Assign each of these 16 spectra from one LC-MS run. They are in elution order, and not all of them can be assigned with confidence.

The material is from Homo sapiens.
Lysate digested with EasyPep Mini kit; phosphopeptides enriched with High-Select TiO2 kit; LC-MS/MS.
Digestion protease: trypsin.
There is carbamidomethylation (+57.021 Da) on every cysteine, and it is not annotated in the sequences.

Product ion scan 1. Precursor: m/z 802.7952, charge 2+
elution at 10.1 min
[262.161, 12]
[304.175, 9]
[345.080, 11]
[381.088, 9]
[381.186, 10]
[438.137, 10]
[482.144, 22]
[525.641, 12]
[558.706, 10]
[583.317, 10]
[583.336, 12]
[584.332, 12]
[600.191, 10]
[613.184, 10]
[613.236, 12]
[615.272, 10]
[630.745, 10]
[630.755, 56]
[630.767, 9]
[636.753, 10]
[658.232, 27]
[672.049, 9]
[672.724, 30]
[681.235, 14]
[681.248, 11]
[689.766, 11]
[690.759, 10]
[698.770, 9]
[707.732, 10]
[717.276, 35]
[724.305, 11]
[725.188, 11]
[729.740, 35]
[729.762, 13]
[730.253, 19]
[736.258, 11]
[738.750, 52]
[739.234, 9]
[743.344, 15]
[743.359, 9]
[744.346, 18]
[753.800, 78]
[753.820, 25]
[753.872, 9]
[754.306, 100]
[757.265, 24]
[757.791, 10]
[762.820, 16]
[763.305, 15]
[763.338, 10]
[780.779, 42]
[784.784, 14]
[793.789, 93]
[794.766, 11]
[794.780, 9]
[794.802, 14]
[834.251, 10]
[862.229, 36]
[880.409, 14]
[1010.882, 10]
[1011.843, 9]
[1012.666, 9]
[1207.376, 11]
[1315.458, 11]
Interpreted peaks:
583.317	y5
743.344	y6
880.409	y7
630.755	y9++
345.080	b2
482.144	b3
862.229	b5
729.740	b10++
381.186	y3-H2O
753.800	precursor-H3PO4++
793.789	precursor-H2O++
754.306	precursor-H3PO4++ isotope
Top hit: TY[Phospho]HY[Phospho]HCALHDK
Confidence: 0.95
Next best: T[Phospho]YHY[Phospho]HCALHDK (0.05)
Molecular formula: C64H91N19O24P2S | Cleavages seen: 6 of 10 | Organism: Homo sapiens | Precursor neutral mass: 1603.576 Da | Order not fixed by the main ion series: T1-Y2, A7-D10

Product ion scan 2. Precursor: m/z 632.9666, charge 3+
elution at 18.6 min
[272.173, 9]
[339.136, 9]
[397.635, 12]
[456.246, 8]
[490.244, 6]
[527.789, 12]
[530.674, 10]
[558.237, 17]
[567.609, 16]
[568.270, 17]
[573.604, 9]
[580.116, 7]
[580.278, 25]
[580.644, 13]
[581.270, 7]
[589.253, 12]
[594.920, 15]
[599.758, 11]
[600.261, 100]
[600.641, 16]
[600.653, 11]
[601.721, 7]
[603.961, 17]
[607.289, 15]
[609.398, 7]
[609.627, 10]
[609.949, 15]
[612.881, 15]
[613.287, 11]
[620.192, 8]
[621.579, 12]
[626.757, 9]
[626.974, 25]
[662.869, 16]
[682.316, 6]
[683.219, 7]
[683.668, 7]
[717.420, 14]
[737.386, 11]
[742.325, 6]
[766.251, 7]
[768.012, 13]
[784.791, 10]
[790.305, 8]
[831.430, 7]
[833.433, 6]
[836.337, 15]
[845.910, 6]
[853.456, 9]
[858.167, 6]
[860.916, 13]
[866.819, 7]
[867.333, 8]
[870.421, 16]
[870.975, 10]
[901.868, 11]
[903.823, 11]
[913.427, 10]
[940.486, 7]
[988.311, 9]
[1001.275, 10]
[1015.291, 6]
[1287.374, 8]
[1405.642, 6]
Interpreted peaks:
853.456	y7
940.486	y8
662.869	y12++
580.278	y15+++
913.427	y16++
860.916	y15-H2O++
626.974	precursor-H2O+++
Top hit: ASGNY[Phospho]ATVISHNPETKK
Confidence: 0.80
Next best: AS[Phospho]GNYATVISHNPETKK (0.05); anything else (0.15)
Organism: Homo sapiens | Precursor neutral mass: 1895.878 Da

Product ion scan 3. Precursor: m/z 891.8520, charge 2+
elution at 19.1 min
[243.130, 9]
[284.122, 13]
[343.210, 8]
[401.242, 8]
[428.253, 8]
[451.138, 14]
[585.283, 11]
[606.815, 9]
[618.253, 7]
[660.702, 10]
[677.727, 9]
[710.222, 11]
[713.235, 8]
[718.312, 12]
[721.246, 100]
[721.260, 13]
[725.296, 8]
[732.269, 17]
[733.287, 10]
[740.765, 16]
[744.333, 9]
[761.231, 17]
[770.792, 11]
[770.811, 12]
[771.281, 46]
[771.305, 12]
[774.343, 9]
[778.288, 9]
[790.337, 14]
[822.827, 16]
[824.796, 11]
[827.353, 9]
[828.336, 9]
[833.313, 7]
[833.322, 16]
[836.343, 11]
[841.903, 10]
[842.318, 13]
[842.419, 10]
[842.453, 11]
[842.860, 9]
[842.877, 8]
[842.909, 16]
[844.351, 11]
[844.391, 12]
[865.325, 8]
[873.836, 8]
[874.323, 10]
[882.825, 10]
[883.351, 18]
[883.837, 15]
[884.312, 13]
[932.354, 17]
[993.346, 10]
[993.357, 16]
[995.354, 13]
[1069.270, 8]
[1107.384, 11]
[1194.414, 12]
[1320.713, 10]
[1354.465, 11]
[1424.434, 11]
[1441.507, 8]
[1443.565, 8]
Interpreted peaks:
732.269	y5
833.322	y6
993.346	y7
1107.384	y8
1194.414	y9
1354.465	y10
677.727	y10++
1441.507	y11
721.246	y11++
770.792	y12++
243.130	b2
790.337	b7
1424.434	y11-NH3
932.354	b8-H2O
842.860	precursor-H3PO4++
882.825	precursor-H2O++
Top hit: ELVSCSNCTDY[Phospho]QAR
Confidence: 0.99
Molecular formula: C67H108N21O30PS2 | Cleavages seen: 8 of 13 | Organism: Homo sapiens | Precursor neutral mass: 1781.689 Da | Order not fixed by the main ion series: E1-L2, D10-R14

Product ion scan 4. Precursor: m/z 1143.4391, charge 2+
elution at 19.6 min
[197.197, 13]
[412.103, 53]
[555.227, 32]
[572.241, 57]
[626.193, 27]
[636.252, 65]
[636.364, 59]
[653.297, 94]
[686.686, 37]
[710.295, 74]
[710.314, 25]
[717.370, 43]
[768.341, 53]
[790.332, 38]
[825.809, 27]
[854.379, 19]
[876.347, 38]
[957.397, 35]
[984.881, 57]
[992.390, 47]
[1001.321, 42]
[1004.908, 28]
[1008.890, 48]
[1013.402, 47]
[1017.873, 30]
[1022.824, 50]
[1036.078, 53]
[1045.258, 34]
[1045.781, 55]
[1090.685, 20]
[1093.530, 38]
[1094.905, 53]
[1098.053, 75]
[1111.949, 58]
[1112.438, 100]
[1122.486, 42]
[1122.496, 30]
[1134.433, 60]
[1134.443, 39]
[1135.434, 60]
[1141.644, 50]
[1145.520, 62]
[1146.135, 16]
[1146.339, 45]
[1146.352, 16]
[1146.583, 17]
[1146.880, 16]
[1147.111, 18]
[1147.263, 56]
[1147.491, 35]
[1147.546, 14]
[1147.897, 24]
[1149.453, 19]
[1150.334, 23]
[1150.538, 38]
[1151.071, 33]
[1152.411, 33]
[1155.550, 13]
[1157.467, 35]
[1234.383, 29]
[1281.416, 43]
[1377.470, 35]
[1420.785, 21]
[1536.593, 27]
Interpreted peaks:
653.297	y7
710.314	y8
854.379	y10
1122.496	y14
1536.593	y17
825.809	y19++
636.252	b6
1146.352	b11-H2O
1134.433	precursor-H2O++
Top hit: NM[Oxidation]GGPYGGGNY[Phospho]GPGGSGGSGGYGGR
Confidence: 0.75
Next best: NM[Oxidation]GGPY[Phospho]GGGNYGPGGSGGSGGYGGR (0.15)
Organism: Homo sapiens | Precursor neutral mass: 2284.864 Da

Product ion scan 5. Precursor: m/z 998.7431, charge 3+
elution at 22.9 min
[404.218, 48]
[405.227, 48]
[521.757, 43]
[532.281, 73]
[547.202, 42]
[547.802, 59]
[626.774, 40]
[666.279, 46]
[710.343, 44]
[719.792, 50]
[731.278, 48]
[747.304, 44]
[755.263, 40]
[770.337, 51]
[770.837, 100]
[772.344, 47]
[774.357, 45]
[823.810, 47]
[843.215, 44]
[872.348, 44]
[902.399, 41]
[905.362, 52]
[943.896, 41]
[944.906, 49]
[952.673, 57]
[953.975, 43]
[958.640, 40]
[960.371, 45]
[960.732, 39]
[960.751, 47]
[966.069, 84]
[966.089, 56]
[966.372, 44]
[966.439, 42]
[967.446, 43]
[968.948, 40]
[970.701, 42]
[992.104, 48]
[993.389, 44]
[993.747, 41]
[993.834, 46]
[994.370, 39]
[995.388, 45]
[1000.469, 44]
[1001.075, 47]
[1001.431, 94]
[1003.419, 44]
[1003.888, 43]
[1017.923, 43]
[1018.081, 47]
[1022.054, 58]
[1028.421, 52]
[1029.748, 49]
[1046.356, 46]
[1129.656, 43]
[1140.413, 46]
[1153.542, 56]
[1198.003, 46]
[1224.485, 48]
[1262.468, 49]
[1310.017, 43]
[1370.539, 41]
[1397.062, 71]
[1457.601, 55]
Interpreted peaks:
404.218	y3
532.281	y4
1153.542	y9
1017.923	y19++
1224.485	y26++
1310.017	y29++
547.202	b7
960.371	b14
968.948	y19-H3PO4++
966.069	precursor-H3PO4+++
Top hit: SAGCGGGGGAGGGGGSSSGGGS[Phospho]PQSYEELQTQR
Confidence: 0.30
Next best: S[Phospho]AGCGGGGGAGGGGGSSSGGGSPQSYEELQTQR (0.10); SAGCGGGGGAGGGGGSSSGGGSPQSY[Phospho]EELQTQR (0.05); anything else (0.55)
Precursor neutral mass: 2993.207 Da

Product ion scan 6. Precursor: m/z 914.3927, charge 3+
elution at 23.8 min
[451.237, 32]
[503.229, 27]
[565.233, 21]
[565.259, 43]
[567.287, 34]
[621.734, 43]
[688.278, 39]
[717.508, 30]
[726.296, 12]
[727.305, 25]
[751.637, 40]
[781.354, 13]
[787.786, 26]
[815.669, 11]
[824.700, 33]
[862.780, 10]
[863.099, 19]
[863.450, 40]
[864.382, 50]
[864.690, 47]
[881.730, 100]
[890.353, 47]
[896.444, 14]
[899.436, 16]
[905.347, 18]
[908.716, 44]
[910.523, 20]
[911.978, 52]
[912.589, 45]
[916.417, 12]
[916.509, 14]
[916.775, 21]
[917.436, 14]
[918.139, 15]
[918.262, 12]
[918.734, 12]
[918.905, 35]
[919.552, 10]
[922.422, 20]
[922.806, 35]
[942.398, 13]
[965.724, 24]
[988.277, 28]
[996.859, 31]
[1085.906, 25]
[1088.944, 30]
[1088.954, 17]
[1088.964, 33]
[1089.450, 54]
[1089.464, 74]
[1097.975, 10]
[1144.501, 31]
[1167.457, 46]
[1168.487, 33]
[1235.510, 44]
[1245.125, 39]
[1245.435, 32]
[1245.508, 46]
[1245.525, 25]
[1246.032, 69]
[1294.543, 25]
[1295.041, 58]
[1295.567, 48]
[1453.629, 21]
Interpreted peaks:
726.296	y6
918.905	y16++
1088.954	y18++
1245.525	y21++
565.259	b6
905.347	b8
922.422	b16++
1294.543	b12-H2O
1295.567	b12-NH3
942.398	b17-NH3++
881.730	precursor-H3PO4+++
908.716	precursor-NH3+++
1246.032	y21++ isotope
Top hit: GPPPTDPY[Phospho]GRPPPYDRGDY[Phospho]GPPGR
Confidence: 0.45
Next best: GPPPTDPYGRPPPY[Phospho]DRGDY[Phospho]GPPGR (0.10); anything else (0.45)
Precursor neutral mass: 2740.156 Da

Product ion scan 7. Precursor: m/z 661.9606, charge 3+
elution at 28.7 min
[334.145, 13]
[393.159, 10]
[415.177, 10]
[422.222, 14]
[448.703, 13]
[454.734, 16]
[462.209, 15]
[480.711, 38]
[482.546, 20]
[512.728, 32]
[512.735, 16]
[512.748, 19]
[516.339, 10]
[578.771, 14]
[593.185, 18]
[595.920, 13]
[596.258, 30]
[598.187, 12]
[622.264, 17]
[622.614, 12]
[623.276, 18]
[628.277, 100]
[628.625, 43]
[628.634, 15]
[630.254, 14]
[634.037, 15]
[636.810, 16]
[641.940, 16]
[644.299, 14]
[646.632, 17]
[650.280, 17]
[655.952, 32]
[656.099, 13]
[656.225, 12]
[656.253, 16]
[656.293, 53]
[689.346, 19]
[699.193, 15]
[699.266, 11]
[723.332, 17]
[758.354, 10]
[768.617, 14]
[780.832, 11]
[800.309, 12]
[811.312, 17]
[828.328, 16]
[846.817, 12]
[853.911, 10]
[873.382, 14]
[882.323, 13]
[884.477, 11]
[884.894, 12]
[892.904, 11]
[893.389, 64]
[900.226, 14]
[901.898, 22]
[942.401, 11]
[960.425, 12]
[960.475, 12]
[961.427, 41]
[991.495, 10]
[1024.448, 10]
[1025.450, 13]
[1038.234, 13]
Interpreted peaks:
758.354	y5
873.382	y6
960.425	y7
480.711	y7++
578.771	y9++
893.389	y13++
595.920	y13+++
628.277	y14+++
828.328	b6
1024.448	b8
512.728	b8++
942.401	y7-H2O
811.312	b6-NH3
655.952	precursor-H2O+++
656.293	precursor-NH3+++
Top hit: TPTY[Phospho]REPVSDY[Phospho]QVLR
Confidence: 0.90
Molecular formula: C81H128N22O32P2 | Cleavages seen: 6 of 14 | Organism: Homo sapiens | Precursor neutral mass: 1982.860 Da | Order not fixed by the main ion series: T3-E6, P7-V8, Y11-R15

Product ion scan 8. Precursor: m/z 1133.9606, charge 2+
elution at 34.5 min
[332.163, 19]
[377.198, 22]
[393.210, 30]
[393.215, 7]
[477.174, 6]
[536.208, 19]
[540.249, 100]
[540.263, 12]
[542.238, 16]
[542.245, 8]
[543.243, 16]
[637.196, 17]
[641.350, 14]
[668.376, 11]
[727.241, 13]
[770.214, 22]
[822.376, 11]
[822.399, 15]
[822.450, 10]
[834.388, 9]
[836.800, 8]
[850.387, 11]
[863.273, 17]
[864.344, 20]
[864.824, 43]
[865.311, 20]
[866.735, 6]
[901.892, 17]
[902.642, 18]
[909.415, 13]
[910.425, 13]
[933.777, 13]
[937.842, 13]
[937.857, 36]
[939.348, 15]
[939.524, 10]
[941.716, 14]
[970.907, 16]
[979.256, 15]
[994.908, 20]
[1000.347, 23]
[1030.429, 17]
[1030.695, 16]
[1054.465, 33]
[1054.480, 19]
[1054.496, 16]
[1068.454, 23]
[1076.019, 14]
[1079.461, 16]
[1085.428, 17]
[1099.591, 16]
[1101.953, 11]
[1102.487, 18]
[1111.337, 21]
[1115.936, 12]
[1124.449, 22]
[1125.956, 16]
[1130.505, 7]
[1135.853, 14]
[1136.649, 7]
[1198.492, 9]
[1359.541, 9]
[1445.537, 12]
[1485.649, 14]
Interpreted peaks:
477.174	y3
637.196	y4
1445.537	y12
864.344	y15++
937.857	y16++
393.215	b4
540.249	b5
822.376	b8
909.415	b9
1054.465	b10-H2O
1101.953	precursor-CH4SO++
332.163	internal-AIM[Oxidation]
910.425	b9 isotope
Top hit: [Gln->pyro-Glu]-QPAIM[Oxidation]PGQSYGLEDGSCSY[Phospho]K
Confidence: 0.80
Next best: [Gln->pyro-Glu]-QPAIM[Oxidation]PGQSYGLEDGSCS[Phospho]YK (0.05); anything else (0.15)
Organism: Homo sapiens | Precursor neutral mass: 2265.907 Da

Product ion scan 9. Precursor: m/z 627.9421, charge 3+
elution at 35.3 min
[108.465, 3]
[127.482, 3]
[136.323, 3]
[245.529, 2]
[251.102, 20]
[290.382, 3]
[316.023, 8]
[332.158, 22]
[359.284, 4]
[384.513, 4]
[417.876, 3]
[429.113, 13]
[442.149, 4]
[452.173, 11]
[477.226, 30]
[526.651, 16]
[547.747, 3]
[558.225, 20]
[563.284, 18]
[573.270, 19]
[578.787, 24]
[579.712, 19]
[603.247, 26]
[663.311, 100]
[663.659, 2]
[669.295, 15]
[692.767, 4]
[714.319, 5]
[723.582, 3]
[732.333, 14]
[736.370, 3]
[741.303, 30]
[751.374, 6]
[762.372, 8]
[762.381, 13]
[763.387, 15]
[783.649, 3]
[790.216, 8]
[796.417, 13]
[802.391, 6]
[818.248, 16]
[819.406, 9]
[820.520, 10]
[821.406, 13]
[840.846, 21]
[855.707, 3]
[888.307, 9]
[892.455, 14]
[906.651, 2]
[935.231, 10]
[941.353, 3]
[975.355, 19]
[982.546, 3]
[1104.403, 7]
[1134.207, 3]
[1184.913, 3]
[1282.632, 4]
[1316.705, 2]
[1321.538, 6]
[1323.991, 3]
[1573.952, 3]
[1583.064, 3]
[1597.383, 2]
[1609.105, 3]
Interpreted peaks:
477.226	y4
663.311	y5
332.158	y5++
762.381	y6
819.406	y7
741.303	y12++
558.225	y9-H2O++
732.333	b7-NH3
975.355	b8-NH3
Top hit: SVVDYNAY[Phospho]AGVWSQDK
Confidence: 0.55
Next best: SVVDY[Phospho]NAYAGVWSQDK (0.30); anything else (0.15)
Organism: Homo sapiens | Precursor neutral mass: 1880.804 Da

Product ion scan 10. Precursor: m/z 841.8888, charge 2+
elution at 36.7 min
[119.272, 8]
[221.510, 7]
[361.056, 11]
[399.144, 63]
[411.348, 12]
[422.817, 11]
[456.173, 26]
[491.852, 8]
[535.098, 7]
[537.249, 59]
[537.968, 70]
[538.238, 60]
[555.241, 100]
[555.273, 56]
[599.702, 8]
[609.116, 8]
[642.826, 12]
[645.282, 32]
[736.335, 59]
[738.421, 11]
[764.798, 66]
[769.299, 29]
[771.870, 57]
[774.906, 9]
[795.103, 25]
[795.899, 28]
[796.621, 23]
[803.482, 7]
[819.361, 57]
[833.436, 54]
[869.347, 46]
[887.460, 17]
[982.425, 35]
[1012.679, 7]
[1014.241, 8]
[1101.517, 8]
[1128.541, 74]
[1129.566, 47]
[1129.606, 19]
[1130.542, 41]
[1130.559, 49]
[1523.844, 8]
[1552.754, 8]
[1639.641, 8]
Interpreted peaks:
1128.541	y9
642.826	y11++
399.144	b4
456.173	b5
555.241	b6
819.361	b9-H2O
Top hit: [Gln->pyro-Glu]-QTGEGVGPQEY[Phospho]TLLK
Confidence: 0.60
Next best: anything else (0.40)
Precursor neutral mass: 1681.763 Da

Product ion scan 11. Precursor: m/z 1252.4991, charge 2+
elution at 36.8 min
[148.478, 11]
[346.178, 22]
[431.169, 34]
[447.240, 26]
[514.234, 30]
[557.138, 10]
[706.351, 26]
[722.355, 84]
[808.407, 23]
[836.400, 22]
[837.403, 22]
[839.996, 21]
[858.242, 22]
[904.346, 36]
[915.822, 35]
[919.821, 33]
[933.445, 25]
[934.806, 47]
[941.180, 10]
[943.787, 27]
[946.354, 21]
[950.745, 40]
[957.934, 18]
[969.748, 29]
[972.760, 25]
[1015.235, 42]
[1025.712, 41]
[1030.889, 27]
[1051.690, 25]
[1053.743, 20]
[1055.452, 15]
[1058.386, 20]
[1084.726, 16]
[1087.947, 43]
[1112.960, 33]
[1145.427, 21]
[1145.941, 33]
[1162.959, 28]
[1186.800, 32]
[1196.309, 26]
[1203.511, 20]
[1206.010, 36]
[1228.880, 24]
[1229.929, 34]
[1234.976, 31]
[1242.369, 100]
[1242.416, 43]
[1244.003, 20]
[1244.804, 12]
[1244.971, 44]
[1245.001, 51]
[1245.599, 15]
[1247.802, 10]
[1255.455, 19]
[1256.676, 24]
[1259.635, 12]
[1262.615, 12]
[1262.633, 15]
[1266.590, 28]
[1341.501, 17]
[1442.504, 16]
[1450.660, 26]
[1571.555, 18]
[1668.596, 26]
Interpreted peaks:
1242.369	y9
1442.504	y11
1571.555	y12
1668.596	y13
1145.427	y18++
346.178	b3
722.355	b6
836.400	b7
933.445	b8
1262.615	b11
1450.660	b13
1245.599	b11-NH3
808.407	a7
1203.511	precursor-H3PO4++
1244.003	precursor-NH3++
837.403	b7 isotope
Top hit: TIMVNYNPETVSTDY[Phospho]DMCDR
Confidence: 0.90
Molecular formula: C100H155N26O41PS3 | Cleavages seen: 8 of 19 | Organism: Homo sapiens | Precursor neutral mass: 2502.984 Da | Order not fixed by the main ion series: T1-I2, V4-Y6, T10-V11, S12-T13, D14-R20

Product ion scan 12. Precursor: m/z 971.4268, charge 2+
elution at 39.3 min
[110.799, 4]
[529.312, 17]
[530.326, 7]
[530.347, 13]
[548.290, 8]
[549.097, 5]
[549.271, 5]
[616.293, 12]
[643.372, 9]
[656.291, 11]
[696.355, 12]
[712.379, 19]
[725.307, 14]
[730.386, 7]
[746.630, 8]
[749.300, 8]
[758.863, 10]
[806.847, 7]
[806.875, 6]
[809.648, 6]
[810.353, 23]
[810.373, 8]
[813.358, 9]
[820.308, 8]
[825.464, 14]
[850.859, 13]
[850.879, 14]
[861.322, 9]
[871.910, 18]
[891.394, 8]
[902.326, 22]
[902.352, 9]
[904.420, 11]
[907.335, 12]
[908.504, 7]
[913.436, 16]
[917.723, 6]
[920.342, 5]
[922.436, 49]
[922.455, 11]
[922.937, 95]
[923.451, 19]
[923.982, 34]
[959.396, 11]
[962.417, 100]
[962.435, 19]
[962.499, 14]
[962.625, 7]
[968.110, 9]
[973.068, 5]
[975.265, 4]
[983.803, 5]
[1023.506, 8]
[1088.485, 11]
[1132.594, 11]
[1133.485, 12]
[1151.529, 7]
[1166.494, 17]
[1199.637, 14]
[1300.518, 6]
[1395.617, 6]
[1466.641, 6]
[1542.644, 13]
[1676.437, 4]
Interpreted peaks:
529.312	y4
810.353	y6
923.451	y7
1151.529	y9
806.847	y12++
920.342	b7
712.379	y6-H3PO4
825.464	y7-H3PO4
902.326	b7-H2O
922.436	precursor-H3PO4++
962.417	precursor-H2O++
922.937	precursor-H3PO4++ isotope
Top hit: EISFAY[Phospho]EVLS[Phospho]NPEKR
Confidence: 0.90
Molecular formula: C80H126N20O32P2 | Cleavages seen: 6 of 14 | Organism: Homo sapiens | Precursor neutral mass: 1940.839 Da | Order not fixed by the main ion series: E1-S3, F4-Y6, S10-N11, P12-R15

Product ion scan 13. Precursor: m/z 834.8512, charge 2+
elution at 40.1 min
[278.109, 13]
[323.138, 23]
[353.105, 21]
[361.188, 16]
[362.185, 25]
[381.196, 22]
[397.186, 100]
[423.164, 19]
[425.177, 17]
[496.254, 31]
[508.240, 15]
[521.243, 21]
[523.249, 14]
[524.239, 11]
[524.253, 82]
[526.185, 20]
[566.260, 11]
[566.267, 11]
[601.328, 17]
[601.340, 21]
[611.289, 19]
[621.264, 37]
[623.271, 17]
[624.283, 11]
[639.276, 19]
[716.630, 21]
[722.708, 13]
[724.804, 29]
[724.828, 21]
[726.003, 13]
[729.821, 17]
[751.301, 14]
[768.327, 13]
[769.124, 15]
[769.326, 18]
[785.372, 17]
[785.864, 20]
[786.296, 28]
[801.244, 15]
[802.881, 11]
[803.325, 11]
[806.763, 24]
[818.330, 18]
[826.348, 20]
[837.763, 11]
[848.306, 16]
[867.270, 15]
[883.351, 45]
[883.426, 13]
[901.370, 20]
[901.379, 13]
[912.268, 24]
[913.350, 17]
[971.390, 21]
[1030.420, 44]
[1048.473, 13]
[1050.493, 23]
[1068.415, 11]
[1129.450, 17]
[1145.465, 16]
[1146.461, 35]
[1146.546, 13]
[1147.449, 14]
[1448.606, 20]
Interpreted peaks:
601.328	y6
768.327	y7
883.351	y8
1030.420	y9
1448.606	y13
724.804	y13++
278.109	b3
425.177	b4
524.253	b5
639.276	b6
901.370	b8
751.301	y7-NH3
785.372	y8-H3PO4
524.239	y10-H3PO4++
1146.546	y11-H3PO4
621.264	b6-H2O
397.186	a4
496.254	a5
785.864	precursor-H3PO4++
Top hit: GYGFVDFDS[Phospho]PSAAQK
Confidence: 0.95
Molecular formula: C72H102N17O27P | Cleavages seen: 8 of 14 | Organism: Homo sapiens | Precursor neutral mass: 1667.688 Da | Order not fixed by the main ion series: G1-Y2, P10-K15

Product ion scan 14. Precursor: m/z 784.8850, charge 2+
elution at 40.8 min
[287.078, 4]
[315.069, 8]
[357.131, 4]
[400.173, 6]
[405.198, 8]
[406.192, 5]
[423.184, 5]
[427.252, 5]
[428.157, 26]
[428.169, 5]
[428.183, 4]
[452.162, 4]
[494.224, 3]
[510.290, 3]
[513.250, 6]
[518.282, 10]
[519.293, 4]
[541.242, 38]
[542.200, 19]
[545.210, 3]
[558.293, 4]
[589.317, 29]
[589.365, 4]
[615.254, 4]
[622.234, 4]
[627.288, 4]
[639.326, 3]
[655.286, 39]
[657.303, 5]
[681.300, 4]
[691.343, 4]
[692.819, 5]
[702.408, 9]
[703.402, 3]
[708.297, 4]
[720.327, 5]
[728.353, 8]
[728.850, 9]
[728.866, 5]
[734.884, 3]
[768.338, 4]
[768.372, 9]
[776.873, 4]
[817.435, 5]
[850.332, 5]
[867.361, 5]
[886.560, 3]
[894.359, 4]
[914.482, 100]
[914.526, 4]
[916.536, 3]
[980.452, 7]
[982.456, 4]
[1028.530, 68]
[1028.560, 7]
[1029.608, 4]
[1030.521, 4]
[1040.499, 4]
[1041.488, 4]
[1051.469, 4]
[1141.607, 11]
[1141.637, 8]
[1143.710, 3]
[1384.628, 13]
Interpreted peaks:
405.198	y3
518.282	y4
589.317	y5
702.408	y6
817.435	y7
914.482	y8
1028.530	y9
1141.607	y10
1384.628	y11
692.819	y11++
728.353	y12++
428.157	b3
541.242	b4
655.286	b5
867.361	b7
980.452	b8
1051.469	b9
850.332	b7-NH3
513.250	a4
627.288	a5
427.252	internal-LALE
510.290	internal-PDLAL
542.200	internal-AY[Phospho]IN
728.850	y12++ isotope
Top hit: LAY[Phospho]INPDLALEEK
Confidence: 0.99
Molecular formula: C68H110N15O25P | Cleavages seen: 10 of 12 | Organism: Homo sapiens | Precursor neutral mass: 1567.755 Da | Order not fixed by the main ion series: E11-K13

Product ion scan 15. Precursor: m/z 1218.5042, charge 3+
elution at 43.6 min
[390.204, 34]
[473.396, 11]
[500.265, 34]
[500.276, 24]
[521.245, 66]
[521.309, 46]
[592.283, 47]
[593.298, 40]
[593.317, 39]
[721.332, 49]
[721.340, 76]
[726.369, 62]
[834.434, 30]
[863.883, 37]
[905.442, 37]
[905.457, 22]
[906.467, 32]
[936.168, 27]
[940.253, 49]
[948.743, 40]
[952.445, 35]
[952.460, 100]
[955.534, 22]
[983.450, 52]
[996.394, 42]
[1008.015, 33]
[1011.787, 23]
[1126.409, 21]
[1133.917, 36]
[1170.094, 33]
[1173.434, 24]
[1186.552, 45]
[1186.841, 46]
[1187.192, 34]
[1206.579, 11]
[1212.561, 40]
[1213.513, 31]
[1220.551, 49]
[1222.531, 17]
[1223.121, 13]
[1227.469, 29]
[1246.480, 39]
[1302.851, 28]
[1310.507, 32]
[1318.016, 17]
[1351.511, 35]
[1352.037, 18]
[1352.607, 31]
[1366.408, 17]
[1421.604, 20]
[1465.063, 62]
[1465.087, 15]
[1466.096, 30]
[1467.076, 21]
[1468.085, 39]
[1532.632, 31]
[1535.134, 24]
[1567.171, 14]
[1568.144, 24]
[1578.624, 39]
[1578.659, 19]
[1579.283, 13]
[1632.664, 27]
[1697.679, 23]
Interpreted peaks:
390.204	y3
521.245	y4
592.283	y5
721.332	y6
905.457	y8
1421.604	y12
1351.511	y24++
500.276	b5
726.369	b7
952.460	b9
1532.632	y13-H2O
Top hit: VTDALPEPEPPGAM[Oxidation]AAS[Phospho]EDEEEEEEALEAMQSR
Confidence: 0.90
Molecular formula: C146H230N37O66PS2 | Cleavages seen: 9 of 32 | Organism: Homo sapiens | Precursor neutral mass: 3652.491 Da | Order not fixed by the main ion series: V1-L5, P6-E7, P8-E9, P10-E21, A26-L27, Q31-R33

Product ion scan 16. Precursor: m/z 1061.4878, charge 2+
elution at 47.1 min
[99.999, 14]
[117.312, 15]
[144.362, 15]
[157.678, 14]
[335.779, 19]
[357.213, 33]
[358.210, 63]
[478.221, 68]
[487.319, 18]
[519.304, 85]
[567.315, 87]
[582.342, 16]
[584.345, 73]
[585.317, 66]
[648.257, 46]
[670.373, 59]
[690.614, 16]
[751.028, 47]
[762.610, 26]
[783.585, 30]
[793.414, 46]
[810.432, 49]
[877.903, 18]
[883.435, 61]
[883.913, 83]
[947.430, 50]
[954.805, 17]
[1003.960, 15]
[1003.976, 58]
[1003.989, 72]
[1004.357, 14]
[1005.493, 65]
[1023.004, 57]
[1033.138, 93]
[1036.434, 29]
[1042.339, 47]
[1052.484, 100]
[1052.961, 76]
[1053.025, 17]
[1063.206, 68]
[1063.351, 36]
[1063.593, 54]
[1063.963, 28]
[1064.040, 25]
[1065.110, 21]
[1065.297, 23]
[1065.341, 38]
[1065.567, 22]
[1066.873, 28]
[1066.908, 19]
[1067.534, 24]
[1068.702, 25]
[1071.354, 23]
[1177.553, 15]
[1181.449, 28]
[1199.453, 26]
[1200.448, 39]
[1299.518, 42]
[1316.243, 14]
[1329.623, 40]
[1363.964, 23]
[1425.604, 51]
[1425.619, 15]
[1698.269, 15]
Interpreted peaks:
478.221	y4
1199.453	y9
1425.619	y11
947.430	y15++
1003.976	y16++
357.213	b3
810.432	b7
1329.623	b10
1181.449	y9-H2O
648.257	y10-NH3++
793.414	b7-NH3
1052.484	precursor-H2O++
1052.961	precursor-NH3++
567.315	internal-PENLL
Top hit: DLKPENLLY[Phospho]YSLDEDSK
Confidence: 0.60
Next best: DLKPENLLYY[Phospho]SLDEDSK (0.35)
Organism: Homo sapiens | Precursor neutral mass: 2120.961 Da